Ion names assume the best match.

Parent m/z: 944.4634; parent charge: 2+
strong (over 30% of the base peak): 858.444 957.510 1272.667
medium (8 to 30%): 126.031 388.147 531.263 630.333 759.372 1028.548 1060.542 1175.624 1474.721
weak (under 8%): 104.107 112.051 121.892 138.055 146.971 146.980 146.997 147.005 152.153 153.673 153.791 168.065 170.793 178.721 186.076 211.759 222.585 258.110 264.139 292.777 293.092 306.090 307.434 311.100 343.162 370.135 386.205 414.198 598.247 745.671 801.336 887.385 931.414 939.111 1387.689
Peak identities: 531.263 -> y4+, 630.333 -> y5+ +V, 759.372 -> y6+ +E, 858.444 -> y7+ +V, 957.510 -> y8+ +V, 1028.548 -> y9+ +A, 1175.624 -> y10+ +F, 1272.667 -> y11+ +P, 1387.689 -> y12+ +D, 1474.721 -> y13+ +S, 343.162 -> b4+, 414.198 -> b5+ +A, 931.414 -> b10+, 598.247 -> b7-H2O+, 386.205 -> a5+
Assignment: DLGGASDPFAVVEVNNQR, probability 99%
Modifications: none | Molecular formula: C80H126N24O29 | Theoretical neutral mass: 1886.9123 Da | Share of listed intensity explained: 65% | Precursor neutral mass: 1886.912 Da | Peptide ends: one end was not made by the enzyme | Residues the ladder does not order: D1-G4, N15-R18

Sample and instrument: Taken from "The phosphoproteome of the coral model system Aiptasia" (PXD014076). Biological source: Exaiptasia diaphana. Sample conditions: material: whole anemones; extract: TiO2 phosphopeptide enrichment after high pH fractionation. Digestion: trypsin. Fragment peaks have been charge-reduced to 1+ wherever their charge could be determined.